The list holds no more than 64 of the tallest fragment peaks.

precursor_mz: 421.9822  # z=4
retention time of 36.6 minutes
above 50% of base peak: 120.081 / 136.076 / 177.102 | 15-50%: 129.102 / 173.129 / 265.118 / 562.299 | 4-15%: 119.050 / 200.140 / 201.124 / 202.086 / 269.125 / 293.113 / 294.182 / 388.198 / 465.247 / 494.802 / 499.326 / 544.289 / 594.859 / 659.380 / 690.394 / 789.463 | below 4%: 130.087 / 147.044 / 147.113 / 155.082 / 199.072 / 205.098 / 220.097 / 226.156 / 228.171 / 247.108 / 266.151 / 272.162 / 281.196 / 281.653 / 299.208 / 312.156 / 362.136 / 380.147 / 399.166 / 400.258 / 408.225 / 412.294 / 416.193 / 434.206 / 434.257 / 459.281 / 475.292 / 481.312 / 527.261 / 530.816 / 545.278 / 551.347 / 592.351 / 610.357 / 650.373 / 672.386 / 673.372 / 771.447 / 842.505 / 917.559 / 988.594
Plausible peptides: {"GFYESLAKVKPGNFK": "secure, 99%"}
Chemical formula: C80H121N19O21
Taxon: Homo sapiens
Precursor neutral mass: 1683.900 Da
What each peak is:
120.081 → F immonium
129.102 → y1-H2O
130.087 → y1-NH3
136.076 → Y immonium
147.113 → y1
155.082 → int PG
173.129 → int SL-CO
177.102 → a2
200.140 → int AK
201.124 → int SL
205.098 → b2
226.156 → int KP
228.171 → int KV
265.118 → int YE-CO
269.125 → int PGN
272.162 → int SLA
281.653 → y5 2+
293.113 → int YE
294.182 → y2
299.208 → int AKV
362.136 → int YES-H2O
380.147 → int YES
400.258 → int SLAK
408.225 → y3
412.294 → int LAKV
416.193 → int PGNF
459.281 → y8 2+
465.247 → y4
494.802 → y9 2+
545.278 → y5-NH3
551.347 → y10 2+
562.299 → y5
594.859 → y11 2+
650.373 → y12-H2O 2+
659.380 → y12 2+
673.372 → y6-NH3
690.394 → y6
789.463 → y7
917.559 → y8
988.594 → y9

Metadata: This one is from Homo sapiens. The enzyme used for digestion was trypsin. Fragmentation mode: HCD.